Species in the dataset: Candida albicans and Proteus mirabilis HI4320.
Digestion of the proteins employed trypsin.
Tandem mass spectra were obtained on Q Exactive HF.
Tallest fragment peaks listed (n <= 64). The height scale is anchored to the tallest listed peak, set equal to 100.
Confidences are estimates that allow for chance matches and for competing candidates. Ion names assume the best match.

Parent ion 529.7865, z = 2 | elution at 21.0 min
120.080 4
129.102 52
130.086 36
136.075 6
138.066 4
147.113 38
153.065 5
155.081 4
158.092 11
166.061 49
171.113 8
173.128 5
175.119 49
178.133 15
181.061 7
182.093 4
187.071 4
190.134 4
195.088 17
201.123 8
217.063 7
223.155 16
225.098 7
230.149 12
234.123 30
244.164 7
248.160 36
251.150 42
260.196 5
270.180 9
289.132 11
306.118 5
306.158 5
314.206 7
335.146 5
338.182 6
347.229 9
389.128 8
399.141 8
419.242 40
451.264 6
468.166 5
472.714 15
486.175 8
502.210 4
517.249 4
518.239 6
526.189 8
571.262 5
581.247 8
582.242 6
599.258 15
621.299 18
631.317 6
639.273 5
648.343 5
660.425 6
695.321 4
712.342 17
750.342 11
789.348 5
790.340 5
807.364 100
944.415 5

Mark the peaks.
147.113 y1 +K | 248.160 y2 +T | 347.229 y3 +V | 660.425 y6 +SLL | 399.141 b3 +M[Oxidation]NH | 486.175 b4 +S | 599.258 b5 +L | 712.342 b6 +L | 129.102 y1-H2O | 130.086 y1-NH3 | 230.149 y2-H2O | 335.146 b3-CH4SO | 468.166 b4-H2O | 581.247 b5-H2O | 648.343 b6-CH4SO | 695.321 b6-NH3 | 571.262 a5 | 314.206 internal SLL | 338.182 internal HSL | 451.264 internal HSLL

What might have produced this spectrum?
M[Oxidation]NHSLLVTK
Confidence in the match: 0.99
Probable second peptide in the scan: IHGESDIMR (2+, m/z 529.26): 175.119 y1 | 251.150 b2 | 306.158 y2 | 419.242 y3 | 621.299 y5 | 639.273 b6 | 750.342 y6 | 807.364 y7